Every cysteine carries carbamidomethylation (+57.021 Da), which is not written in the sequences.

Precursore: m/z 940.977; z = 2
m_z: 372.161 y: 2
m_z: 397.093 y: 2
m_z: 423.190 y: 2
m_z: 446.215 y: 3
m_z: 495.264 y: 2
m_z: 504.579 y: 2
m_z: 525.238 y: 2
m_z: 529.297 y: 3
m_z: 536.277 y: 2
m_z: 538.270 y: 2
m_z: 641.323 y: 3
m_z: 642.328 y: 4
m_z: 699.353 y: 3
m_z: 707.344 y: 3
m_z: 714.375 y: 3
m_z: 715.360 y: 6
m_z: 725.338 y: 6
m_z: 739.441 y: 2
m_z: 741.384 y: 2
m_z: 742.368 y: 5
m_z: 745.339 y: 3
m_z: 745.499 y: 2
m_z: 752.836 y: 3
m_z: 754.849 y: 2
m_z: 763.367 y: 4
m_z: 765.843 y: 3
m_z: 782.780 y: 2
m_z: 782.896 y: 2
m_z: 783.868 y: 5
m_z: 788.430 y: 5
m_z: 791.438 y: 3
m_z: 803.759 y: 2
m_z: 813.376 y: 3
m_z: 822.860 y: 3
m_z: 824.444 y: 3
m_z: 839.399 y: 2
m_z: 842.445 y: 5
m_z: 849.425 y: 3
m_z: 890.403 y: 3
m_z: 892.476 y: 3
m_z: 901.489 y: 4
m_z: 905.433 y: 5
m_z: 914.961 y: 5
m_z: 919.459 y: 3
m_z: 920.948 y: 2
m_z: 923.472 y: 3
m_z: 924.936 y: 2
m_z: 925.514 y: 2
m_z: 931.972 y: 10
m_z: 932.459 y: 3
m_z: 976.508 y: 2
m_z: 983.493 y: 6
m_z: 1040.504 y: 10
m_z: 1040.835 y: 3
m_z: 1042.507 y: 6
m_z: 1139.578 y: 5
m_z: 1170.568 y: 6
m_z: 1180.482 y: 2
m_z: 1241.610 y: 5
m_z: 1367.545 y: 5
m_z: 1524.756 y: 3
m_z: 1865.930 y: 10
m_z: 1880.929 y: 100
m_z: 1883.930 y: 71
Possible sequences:
1) QAVVDQTVGGINYLM[Oxidation]EK	strong
Modified residues: oxidation on M15 | Elemental formula: C81H133N21O28S | Monoisotopic mass: 1879.9350 Da | Backbone bonds with an ion: 7 of 16 | Protein's organism: Flavobacterium johnsoniae | Precursor neutral mass: 1879.939 Da | Order taken from the database: Q1-Q6, G10-I11, N12-Y13, M15-K17
Fragment matches: 423.190 -> y3; 536.277 -> y4; 813.376 -> y6; 983.493 -> y8; 1040.504 -> y9; 1139.578 -> y10; 641.323 -> b6; 742.368 -> b7; 976.508 -> y9-64; 782.896 -> y14-18^2; 495.264 -> b5-18; 725.338 -> b7-17; 714.375 -> a7; 931.972 -> parent-18^2; 932.459 -> parent-17^2; 1880.929 -> parent

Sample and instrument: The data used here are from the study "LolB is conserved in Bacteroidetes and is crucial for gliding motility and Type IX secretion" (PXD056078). Species of origin: Flavobacterium johnsoniae. Proteolytic enzyme: trypsin. The instrument was timsTOF Pro.